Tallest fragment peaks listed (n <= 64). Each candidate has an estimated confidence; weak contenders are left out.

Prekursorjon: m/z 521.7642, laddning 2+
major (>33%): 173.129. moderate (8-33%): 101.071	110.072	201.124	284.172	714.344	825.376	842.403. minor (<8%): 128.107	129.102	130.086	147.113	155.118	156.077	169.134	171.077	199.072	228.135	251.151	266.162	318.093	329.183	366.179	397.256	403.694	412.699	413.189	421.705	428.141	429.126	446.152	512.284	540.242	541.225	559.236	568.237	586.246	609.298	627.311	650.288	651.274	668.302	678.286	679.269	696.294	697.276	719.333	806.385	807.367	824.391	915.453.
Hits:
1. TVQSDDLHK - 0.99
Modifications: none | Share of listed intensity explained: 82% | Bonds covered: 7 of 8 | Order taken from the database: T1-V2
Explained peaks: y1 at 147.113 | y2 at 284.172 | y3 at 397.256 | y4 at 512.284 | y5 at 627.311 | y6 at 714.344 | y7 at 842.403 | y7 2+ at 421.705 | b2 at 201.124 | b3 at 329.183 | y1-H2O at 129.102 | y1-NH3 at 130.086 | y2-H2O at 266.162 | y5-H2O at 609.298 | y7-H2O at 824.391 | y7-NH3 at 825.376 | y7-H2O 2+ at 412.699 | y7-NH3 2+ at 413.189 | a2 at 173.129 | int(VQ) at 228.135 | int(LH) at 251.151 | int(SDD) at 318.093 | int(DLH) at 366.179 | int(QSDD) at 446.152 | immonium Q at 101.071 | immonium H at 110.072

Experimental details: Taxon: Homo sapiens. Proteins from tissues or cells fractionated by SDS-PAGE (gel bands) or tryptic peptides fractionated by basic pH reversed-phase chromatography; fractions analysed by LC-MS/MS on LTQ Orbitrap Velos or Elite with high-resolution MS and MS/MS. Sample details: clinical group: histologically normal; time: adult; material: esophagus; extract: basic reversed-phase peptide fractionation; method: basic reversed-phase fractionation, LTQ Orbitrap Velos; fraction: 01. The enzyme used for digestion was trypsin. Frag. method: HCD.